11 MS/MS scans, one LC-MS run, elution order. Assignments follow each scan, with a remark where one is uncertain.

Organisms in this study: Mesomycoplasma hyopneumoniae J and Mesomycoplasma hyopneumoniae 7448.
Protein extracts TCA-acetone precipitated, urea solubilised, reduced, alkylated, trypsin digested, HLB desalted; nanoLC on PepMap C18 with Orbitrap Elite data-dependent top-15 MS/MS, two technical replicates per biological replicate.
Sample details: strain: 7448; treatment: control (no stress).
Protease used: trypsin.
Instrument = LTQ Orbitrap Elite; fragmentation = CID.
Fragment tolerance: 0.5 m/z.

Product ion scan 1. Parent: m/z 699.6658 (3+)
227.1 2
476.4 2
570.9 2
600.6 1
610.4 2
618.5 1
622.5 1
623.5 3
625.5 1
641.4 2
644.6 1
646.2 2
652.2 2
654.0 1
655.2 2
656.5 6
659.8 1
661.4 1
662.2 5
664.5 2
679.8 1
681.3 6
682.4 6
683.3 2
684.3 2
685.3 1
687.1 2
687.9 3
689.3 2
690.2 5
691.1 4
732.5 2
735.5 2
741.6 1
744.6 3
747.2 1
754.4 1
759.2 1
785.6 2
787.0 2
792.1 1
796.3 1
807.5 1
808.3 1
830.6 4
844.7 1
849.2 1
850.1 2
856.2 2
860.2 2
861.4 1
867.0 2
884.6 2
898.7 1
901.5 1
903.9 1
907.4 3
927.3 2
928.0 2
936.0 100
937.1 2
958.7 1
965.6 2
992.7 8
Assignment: IIGDENEFDQ[Deamidated]NNRLQYK (prob. 0.20) or IIGDEN[Deamidated]EFDQNNRLQYK (prob. 0.15)
Ion assignments for the first candidate:
662.2	y16+++
785.6	y12++
830.6	b14++
850.1	y13++
907.4	y14++
936.0	y15++
992.7	y16++

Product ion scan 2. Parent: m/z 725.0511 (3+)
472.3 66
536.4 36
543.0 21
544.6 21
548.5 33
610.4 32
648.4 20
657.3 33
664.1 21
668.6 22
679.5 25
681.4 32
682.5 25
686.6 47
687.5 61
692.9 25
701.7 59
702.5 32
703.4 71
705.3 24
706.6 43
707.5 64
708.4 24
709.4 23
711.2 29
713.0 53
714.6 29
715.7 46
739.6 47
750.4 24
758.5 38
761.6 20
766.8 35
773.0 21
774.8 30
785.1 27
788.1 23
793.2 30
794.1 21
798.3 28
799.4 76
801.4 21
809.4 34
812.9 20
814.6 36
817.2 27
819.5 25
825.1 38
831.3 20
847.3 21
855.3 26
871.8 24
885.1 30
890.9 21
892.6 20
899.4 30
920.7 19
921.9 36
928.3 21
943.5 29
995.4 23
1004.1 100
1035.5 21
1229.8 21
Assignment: STEIILLEDSKPGAASSPQTK with an M+1 precursor (prob. 0.60)
Ion assignments:
472.3	y10++
536.4	y11++
657.3	b6+
664.1	b12++
701.7	y14++
758.5	y15++
871.8	y17++
899.4	b8+ or b18++
928.3	y18++
943.5	y10+
1229.8	b11+

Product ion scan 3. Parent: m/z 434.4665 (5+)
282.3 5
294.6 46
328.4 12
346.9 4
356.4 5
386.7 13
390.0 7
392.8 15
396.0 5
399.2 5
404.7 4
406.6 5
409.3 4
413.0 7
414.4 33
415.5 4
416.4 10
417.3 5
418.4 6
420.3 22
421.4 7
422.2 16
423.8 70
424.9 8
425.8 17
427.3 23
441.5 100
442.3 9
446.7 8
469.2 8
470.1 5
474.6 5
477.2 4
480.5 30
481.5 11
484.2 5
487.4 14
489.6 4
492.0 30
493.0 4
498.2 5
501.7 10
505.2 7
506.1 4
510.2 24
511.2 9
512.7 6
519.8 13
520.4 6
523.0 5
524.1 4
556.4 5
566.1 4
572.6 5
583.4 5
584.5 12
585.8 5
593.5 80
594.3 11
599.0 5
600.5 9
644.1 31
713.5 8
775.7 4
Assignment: LNKNIKPETFTPALIALKR with an M+1 precursor (prob. 0.95)
Ion assignments:
328.4	a3+ or y9+++
392.8	y7++
416.4	y3+
441.5	y8++
487.4	y4+
492.0	y9++
519.8	b9++
584.5	b10-H2O++
593.5	b10++
600.5	y5+
644.1	b11++
713.5	y6+

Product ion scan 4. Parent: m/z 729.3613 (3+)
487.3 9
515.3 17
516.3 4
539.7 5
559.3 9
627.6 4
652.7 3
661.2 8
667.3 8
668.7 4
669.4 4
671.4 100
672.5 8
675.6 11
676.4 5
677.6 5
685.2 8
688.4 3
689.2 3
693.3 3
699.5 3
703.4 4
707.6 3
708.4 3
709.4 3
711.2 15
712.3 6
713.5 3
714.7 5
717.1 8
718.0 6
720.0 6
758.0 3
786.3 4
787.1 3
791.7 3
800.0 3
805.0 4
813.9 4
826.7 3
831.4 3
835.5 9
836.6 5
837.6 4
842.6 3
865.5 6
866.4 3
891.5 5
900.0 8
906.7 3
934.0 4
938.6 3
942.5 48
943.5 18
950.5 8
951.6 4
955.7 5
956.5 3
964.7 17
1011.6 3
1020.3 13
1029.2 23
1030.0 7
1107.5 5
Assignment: KEEFSEDLEKDYLGQVQK with an M+1 precursor (prob. 0.99)
Ion assignments:
559.3	y5+
661.2	y11++
672.5	y6+
813.9	b13++
835.5	y7+
836.6	y7+ isotope
865.5	b7+
866.4	b7+ isotope
900.0	y15++
950.5	y8+
951.6	y8+ isotope
964.7	y16++
1020.3	b17++ or y17-H2O++
1029.2	y17++
1107.5	b9+

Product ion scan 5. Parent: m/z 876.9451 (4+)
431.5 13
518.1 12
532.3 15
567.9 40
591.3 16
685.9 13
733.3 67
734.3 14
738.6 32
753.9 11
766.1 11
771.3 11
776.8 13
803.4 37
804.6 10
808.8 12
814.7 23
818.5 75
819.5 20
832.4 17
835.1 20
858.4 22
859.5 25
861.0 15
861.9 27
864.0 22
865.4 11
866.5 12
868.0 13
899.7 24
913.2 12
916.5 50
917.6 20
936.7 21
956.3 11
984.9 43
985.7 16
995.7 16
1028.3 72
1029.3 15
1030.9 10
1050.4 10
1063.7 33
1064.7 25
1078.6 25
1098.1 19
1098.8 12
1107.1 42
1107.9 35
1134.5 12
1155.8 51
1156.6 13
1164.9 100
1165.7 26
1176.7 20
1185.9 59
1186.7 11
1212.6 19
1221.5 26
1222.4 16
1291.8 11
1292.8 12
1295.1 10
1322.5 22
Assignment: SLRYAPDIFLDGTSGLEYKQ[Deamidated]DTGDKPYLQGR (prob. 0.60) or SLRYAPDIFLDGTSGLEYKQDTGDKPYLQGR with an M+1 precursor (prob. 0.30)
Ion assignments for the first candidate:
431.5	y7++
532.3	b9++
567.9	y10++
591.3	b5+
733.3	y6+
734.3	y6+ isotope
753.9	y13++
803.4	b7+
804.6	b7+ isotope
864.0	y23+++
916.5	b8+
917.6	b8+ isotope
984.9	y17++
1028.3	y18++
1050.4	y28+++
1063.7	b9+
1064.7	b9+ isotope
1134.5	y10+
1164.9	y21++
1176.7	b10+
1185.9	b21++
1221.5	y22++
1291.8	b11+
1295.1	y23++
1322.5	b24++

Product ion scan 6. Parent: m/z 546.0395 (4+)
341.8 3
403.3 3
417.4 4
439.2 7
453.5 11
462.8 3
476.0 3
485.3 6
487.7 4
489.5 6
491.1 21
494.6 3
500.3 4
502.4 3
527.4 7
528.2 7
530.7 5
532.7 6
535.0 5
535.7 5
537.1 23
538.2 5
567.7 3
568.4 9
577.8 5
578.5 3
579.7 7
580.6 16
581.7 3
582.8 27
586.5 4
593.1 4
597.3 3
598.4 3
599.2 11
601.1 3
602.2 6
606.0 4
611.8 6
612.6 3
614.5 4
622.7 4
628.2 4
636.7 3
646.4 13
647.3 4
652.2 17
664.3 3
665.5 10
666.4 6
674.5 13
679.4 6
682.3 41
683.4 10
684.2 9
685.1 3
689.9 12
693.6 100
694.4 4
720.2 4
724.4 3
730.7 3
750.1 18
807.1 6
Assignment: LLKSYDLFKNYLNEYEK with an M+1 precursor (prob. 0.95)
Ion assignments:
439.2	y3+
491.1	b8++
537.1	y8++
568.4	y4+
580.6	y13+++
652.2	y15+++
665.5	y10-H2O++ or y5-NH3+
674.5	y10++
682.3	y5+
683.4	y5+ isotope
689.9	y16+++
693.6	b11++
750.1	b12++

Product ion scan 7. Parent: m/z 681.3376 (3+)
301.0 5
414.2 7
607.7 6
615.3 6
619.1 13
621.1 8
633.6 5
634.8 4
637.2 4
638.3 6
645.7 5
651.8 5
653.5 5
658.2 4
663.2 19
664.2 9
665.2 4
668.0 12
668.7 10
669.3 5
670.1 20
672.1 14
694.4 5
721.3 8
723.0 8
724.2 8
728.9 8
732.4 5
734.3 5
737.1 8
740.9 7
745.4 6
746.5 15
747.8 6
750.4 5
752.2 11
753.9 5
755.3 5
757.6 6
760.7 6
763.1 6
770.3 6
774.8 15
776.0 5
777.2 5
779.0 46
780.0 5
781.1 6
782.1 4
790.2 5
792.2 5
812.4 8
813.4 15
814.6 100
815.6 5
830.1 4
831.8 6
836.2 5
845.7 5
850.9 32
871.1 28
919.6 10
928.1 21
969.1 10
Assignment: DANLADNLEIYSDYRLR with an M+1 precursor (prob. 0.85)
Ion assignments:
619.1	y15+++
779.0	y12++
814.6	y13++
871.1	y14++
928.1	y15++

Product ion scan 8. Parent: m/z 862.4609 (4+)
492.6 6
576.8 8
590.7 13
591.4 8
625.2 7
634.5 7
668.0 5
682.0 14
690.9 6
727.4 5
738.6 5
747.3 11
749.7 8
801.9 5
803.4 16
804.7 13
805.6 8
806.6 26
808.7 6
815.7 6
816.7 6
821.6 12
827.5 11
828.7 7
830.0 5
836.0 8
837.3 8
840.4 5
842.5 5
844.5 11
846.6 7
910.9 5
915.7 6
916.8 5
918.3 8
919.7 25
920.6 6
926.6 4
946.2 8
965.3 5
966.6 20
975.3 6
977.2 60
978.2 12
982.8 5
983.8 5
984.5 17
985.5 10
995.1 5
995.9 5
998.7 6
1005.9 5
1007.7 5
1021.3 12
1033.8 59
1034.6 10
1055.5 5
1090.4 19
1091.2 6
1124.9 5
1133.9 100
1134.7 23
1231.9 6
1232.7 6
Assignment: SGNDIHVNM[Oxidation]PVSIIDIINQNTVEVPSPTGLKK with an M+1 precursor (prob. 0.80) or SGNDIHVNM[Oxidation]PVSIIDIIN[Deamidated]QNTVEVPSPTGLKK (prob. 0.05)
Ion assignments for the first candidate:
590.7	b11++
747.3	b14++
749.7	y14++
806.6	y15++
821.6	y23+++
827.5	y8+
837.3	b8+
918.3	b17++
919.7	y17++
926.6	y9+
975.3	b18++
977.2	y18++
984.5	b9+
985.5	b9+ isotope
1033.8	y19++
1055.5	y10+
1090.4	y20++
1133.9	y21++
1231.9	y23++

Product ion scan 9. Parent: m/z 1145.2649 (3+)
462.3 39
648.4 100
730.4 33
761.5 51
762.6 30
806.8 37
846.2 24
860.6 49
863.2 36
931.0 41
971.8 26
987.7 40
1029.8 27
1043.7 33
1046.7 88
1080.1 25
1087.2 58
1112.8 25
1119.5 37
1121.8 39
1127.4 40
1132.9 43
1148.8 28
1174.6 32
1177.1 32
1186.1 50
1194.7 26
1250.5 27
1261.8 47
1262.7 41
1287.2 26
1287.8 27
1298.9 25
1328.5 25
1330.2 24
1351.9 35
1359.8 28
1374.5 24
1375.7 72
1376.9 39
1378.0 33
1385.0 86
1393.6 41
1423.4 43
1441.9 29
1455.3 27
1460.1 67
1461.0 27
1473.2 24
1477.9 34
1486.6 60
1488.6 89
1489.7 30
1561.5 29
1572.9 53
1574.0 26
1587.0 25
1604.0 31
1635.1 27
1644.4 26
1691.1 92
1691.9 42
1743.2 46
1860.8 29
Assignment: LGTSVGSLKTEGETVLGISN[Deamidated]NNSQGEVLWTTIK (prob. 0.45) or LGTSVGSLKTEGETVLGISNNNSQGEVLWTTIK with an M+1 precursor (prob. 0.25) or LGTSVGSLKTEGETVLGISNN[Deamidated]NSQGEVLWTTIK (prob. 0.10) or LGTSVGSLKTEGETVLGISNNN[Deamidated]SQGEVLWTTIK (prob. 0.05)
Ion assignments for the first candidate:
462.3	y4+
648.4	y5+
730.4	b15++
761.5	y6+
762.6	y6+ isotope
860.6	y7+
863.2	b18-H2O++
1046.7	y9+
1087.2	b22++
1112.8	b12-H2O+
1121.8	b23-H2O++
1174.6	y10+
1194.7	b24++
1261.8	y11+
1262.7	y11+ isotope
1328.5	b27-H2O++ or b27-NH3++
1375.7	y12+
1376.9	y12+ isotope
1441.9	b15-H2O+
1488.6	y28++
1572.9	b16+
1574.0	b16+ isotope
1644.4	b32++
1691.9	y15+
1743.2	b18+

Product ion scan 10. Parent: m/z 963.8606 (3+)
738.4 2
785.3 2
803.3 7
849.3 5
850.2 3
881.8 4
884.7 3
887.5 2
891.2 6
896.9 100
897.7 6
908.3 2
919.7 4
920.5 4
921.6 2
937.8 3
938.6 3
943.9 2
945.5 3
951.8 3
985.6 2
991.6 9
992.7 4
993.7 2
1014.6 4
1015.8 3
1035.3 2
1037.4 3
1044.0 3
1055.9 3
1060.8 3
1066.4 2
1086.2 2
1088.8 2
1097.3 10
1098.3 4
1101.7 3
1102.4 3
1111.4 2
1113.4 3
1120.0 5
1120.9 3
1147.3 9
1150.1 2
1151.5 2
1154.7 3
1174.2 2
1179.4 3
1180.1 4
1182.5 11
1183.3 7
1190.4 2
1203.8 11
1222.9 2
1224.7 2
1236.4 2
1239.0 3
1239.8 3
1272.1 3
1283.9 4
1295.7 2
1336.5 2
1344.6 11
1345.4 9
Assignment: SLPNLAVYRPGDEN[Deamidated]ELKAAYELILAK with an M+1 precursor (prob. 0.55) or SLPNLAVYRPGDENELKAAYELILAK with an M+2 precursor (prob. 0.30)
Ion assignments for the first candidate:
896.9	y24+++
920.5	y8+
921.6	y8+ isotope
991.6	y9+
992.7	y9+ isotope
1014.6	b9+
1147.3	y20++
1182.5	y21++
1344.6	y24++

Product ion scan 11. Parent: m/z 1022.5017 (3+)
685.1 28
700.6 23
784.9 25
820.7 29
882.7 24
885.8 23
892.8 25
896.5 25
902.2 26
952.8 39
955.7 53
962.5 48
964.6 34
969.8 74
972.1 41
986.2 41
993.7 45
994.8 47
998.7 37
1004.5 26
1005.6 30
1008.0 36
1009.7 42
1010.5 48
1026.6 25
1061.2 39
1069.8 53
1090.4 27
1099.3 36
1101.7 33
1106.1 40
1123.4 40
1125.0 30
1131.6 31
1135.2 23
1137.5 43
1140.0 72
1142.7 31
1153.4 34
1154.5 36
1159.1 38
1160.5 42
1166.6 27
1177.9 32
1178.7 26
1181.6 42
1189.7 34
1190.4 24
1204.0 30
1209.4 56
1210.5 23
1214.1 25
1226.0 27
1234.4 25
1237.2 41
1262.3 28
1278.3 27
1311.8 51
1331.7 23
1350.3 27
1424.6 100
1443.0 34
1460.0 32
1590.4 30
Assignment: N[Deamidated]QADLDEKFEFSSEELLNYYGQLLAK (prob. 0.35) or NQADLDEKFEFSSEELLNYYGQLLAK with an M+1 precursor (prob. 0.25) or NQ[Deamidated]ADLDEKFEFSSEELLNYYGQLLAK (prob. 0.10)
Ion assignments for the first candidate:
885.8	b15++
955.7	y8+
1069.8	y9+
1137.5	b19++
1262.3	y21++
1311.8	b22++
1424.6	b24++ or y12+